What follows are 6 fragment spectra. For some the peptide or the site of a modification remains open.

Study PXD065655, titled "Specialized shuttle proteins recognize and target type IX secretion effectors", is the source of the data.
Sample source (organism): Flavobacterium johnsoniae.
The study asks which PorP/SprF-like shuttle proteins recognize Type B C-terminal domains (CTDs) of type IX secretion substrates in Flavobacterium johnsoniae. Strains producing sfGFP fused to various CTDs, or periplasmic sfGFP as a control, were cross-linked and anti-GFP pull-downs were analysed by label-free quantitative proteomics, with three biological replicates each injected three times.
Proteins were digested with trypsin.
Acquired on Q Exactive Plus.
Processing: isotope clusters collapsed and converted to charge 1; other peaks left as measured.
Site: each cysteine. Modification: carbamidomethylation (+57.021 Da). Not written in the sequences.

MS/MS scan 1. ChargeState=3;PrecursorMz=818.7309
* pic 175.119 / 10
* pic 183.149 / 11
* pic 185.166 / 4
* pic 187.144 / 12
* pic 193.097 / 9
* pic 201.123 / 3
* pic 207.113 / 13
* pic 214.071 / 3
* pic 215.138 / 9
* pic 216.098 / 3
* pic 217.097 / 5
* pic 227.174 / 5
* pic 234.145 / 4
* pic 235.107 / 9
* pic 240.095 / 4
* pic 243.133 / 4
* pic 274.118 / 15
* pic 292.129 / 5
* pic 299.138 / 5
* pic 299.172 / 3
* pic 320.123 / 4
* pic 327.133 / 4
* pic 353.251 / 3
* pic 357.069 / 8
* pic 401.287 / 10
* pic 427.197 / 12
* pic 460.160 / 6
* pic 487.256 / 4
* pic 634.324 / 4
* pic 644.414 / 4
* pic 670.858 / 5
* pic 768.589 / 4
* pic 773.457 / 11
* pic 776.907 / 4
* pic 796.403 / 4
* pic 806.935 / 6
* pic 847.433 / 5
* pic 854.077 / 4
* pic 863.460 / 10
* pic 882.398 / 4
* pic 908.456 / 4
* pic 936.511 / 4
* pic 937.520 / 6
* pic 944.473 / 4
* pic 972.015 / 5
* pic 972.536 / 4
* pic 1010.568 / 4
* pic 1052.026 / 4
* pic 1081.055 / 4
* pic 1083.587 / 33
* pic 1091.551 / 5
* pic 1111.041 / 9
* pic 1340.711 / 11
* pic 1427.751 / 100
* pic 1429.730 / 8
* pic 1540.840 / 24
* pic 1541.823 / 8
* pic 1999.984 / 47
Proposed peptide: FSGYGGCNAISGSIFYEKDLLR [99%]
Monoisotopic mass: 2453.1685 Da; Protein's organism: Flavobacterium johnsoniae; Order not fixed by the main ion series: F1-S2, G5-C7, N8-A9, G12-I14, K18-D19
Assignments:
- y1+, 175.119
- y3+, 401.287
- y5+, 644.414
- y6+, 773.457
- y7+, 936.511
- y8+, 1083.587
- y11+, 1340.711
- y11++, 670.858
- y12+, 1427.751
- y13+, 1540.840
- y15++, 863.460
- y18+, 1999.984
- b2+, 235.107
- b3+, 292.129
- b2-H2O+, 217.097
- b3-H2O+, 274.118
- a2+, 207.113
- int IS, 201.123
- int LL, 227.174
- int NAI, 299.172

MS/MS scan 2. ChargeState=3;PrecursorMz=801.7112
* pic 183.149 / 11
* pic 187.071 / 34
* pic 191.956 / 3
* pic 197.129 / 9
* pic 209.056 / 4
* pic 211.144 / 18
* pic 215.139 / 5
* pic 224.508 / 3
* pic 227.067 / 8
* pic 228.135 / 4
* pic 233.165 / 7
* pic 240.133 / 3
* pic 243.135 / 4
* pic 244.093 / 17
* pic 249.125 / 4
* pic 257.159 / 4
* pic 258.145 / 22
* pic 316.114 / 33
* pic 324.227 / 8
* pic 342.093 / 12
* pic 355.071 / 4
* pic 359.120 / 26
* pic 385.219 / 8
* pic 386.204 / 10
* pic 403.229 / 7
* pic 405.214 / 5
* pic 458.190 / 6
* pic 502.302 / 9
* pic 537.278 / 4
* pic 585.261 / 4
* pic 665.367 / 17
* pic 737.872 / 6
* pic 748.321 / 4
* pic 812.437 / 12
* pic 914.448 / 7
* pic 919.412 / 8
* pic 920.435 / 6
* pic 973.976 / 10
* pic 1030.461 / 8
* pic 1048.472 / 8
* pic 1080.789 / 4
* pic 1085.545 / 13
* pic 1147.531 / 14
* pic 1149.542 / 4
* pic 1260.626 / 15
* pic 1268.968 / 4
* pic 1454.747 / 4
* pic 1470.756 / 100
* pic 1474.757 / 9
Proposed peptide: DQDVFWNHYLSWFYVQQK [90%]
Monoisotopic mass: 2402.1120 Da; Order not fixed by the main ion series: D1-Q2, F5-L10, S11-W12, Q16-K18
Assignments:
- y3+, 403.229
- y4+, 502.302
- y5+, 665.367
- y6+, 812.437
- y8+, 1085.545
- b2+, 244.093
- b3+, 359.120
- b4+, 458.190
- y2-NH3+, 258.145
- y3-H2O+, 385.219
- y3-NH3+, 386.204
- y4-NH3++, 243.135
- b2-NH3+, 227.067
- b3-NH3+, 342.093
- int FWNH, 585.261

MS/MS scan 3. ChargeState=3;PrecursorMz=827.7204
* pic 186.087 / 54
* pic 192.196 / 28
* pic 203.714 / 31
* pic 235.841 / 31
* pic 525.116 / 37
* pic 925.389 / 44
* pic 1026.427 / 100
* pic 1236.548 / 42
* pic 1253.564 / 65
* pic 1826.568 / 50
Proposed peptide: NANPETVQNFINLTENCEFAR [60%]
Assignments:
- y7+, 925.389
- y8+, 1026.427
- y10+, 1253.564
- b2+, 186.087
- y10-NH3+, 1236.548

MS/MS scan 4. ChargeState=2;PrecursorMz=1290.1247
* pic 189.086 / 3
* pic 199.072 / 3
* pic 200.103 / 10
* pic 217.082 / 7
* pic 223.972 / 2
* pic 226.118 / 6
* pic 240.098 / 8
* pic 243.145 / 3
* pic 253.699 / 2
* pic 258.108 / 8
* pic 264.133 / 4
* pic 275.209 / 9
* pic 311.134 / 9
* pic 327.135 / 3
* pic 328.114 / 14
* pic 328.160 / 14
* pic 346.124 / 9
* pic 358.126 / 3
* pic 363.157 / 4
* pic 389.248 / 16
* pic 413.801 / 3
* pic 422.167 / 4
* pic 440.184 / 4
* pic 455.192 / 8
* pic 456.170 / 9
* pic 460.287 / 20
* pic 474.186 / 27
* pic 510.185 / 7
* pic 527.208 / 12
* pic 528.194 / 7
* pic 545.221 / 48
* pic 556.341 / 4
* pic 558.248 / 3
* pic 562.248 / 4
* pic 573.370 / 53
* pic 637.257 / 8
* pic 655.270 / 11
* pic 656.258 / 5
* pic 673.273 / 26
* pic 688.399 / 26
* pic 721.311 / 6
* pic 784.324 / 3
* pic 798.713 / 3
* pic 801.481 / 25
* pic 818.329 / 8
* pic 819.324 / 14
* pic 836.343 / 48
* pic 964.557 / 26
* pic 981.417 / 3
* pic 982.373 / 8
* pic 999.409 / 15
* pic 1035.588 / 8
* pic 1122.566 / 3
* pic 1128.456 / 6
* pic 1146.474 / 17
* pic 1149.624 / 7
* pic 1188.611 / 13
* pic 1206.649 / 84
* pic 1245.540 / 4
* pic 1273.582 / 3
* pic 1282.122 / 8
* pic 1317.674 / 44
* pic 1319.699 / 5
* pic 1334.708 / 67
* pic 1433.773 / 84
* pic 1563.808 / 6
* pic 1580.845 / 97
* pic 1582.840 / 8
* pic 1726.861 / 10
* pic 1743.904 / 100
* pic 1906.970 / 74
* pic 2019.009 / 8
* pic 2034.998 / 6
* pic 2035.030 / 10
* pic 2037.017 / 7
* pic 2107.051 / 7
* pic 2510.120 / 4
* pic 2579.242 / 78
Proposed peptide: DTEQAQYYFVQGNAYLDLANKK [99%]
Monoisotopic mass: 2578.2340 Da; Protein's organism: Flavobacterium johnsoniae; Order not fixed by the main ion series: D1-T2, A14-Y15
Assignments:
- y2+, 275.209
- y3+, 389.248
- y4+, 460.287
- y5+, 573.370
- y6+, 688.399
- y7+, 801.481
- y9+, 1035.588
- y10+, 1149.624
- y11+, 1206.649
- y12+, 1334.708
- y13+, 1433.773
- y14+, 1580.845
- y15+, 1743.904
- y16+, 1906.970
- y17+, 2035.030
- b2+, 217.082
- b3+, 346.124
- b4+, 474.186
- b5+, 545.221
- b6+, 673.273
- b7+, 836.343
- b8+, 999.409
- b9+, 1146.474
- b10+, 1245.540
- y5-NH3+, 556.341
- y12-NH3+, 1317.674
- y14-NH3+, 1563.808
- b2-H2O+, 199.072
- b3-H2O+, 328.114
- b4-H2O+, 456.170
- b5-H2O+, 527.208
- b5-NH3+, 528.194
- b6-H2O+, 655.270
- b6-NH3+, 656.258
- b7-H2O+, 818.329
- b7-NH3+, 819.324
- b8-NH3+, 982.373
- b9-H2O+, 1128.456
- a2+, 189.086
- precursor+, 2579.242
- int QA, 200.103
- int EQ-H2O, 240.098
- int NK, 243.145
- int EQ, 258.108
- int YY, 327.135
- int QAQ, 328.160
- int QYY, 455.192

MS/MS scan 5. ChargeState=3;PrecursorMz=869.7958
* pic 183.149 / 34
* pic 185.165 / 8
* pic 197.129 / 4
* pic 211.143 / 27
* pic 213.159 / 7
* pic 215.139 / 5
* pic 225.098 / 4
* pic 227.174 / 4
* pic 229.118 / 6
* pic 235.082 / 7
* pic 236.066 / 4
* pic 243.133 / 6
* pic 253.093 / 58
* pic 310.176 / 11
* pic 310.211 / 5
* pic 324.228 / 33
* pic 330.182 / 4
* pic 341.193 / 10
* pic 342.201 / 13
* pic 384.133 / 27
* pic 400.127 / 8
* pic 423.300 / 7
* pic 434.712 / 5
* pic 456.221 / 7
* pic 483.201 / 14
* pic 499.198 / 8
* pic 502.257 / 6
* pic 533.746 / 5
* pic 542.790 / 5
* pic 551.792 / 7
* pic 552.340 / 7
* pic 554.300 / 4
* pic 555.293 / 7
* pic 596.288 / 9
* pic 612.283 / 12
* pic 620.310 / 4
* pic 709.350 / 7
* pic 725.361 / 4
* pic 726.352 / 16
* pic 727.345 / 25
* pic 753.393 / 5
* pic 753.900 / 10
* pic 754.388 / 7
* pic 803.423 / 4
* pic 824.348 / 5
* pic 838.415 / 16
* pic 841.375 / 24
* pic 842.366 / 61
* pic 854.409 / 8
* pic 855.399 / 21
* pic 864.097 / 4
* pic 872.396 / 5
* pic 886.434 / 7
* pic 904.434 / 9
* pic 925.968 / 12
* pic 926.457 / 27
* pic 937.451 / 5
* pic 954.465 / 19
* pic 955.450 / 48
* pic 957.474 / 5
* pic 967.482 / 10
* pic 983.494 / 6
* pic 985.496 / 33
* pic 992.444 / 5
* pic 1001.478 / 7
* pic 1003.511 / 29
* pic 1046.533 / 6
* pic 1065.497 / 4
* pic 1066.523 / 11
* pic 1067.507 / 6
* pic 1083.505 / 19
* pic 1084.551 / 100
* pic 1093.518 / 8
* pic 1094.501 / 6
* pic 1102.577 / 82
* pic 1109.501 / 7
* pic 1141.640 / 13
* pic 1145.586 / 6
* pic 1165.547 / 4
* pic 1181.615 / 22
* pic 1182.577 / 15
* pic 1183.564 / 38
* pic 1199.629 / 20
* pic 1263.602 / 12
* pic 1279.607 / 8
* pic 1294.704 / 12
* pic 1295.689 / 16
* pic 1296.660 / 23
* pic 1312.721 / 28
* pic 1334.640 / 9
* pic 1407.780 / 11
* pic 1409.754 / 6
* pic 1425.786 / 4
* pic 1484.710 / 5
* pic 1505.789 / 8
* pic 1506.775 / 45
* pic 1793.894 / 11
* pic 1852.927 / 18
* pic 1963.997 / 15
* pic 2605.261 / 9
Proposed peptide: NNPKCIYLVHGENLPAEELRIK [90%]
Monoisotopic mass: 2606.3639 Da; Protein's organism: Flavobacterium johnsoniae; Order not fixed by the main ion series: N1-P3, K4-I6, Y7-L8, E12-K22
Assignments:
- y13+, 1505.789
- y13++, 753.393
- y19++, 1141.640
- b6+, 727.345
- b8+, 1003.511
- b8++, 502.257
- b9+, 1102.577
- b9++, 551.792
- b10++, 620.310
- b11+, 1296.660
- y11-NH3+, 1294.704
- y20-NH3++, 1181.615
- b6-H2O+, 709.350
- b7-H2O+, 872.396
- b8-H2O+, 985.496
- b9-H2O+, 1084.551
- b9-H2O++, 542.790
- b11-NH3+, 1279.607

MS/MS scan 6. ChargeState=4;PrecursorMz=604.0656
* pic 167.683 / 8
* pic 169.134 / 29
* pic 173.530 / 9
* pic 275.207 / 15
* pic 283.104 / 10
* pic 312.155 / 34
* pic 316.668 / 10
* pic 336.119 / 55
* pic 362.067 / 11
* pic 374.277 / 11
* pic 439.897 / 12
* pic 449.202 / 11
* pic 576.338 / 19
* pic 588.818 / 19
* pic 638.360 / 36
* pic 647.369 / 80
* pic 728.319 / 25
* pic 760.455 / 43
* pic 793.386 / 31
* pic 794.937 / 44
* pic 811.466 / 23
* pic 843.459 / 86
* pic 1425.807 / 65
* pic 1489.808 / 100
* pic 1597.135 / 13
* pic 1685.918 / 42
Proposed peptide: VAQGNEEPVDVVGM[Oxidation]RLDDVVKK [90%]
Monoisotopic mass: 2412.2319 Da; Order not fixed by the main ion series: V1-E7, D10-V11, G13-V19
Assignments:
- y2+, 275.207
- y3+, 374.277
- y10++, 588.818
- y11++, 638.360
- y13+, 1489.808
- y14++, 794.937
- y15+, 1685.918
- y15++, 843.459
- b7+, 728.319
- y13-CH4SO+, 1425.807
- y15-CH4SO++, 811.466
- int PVD, 312.155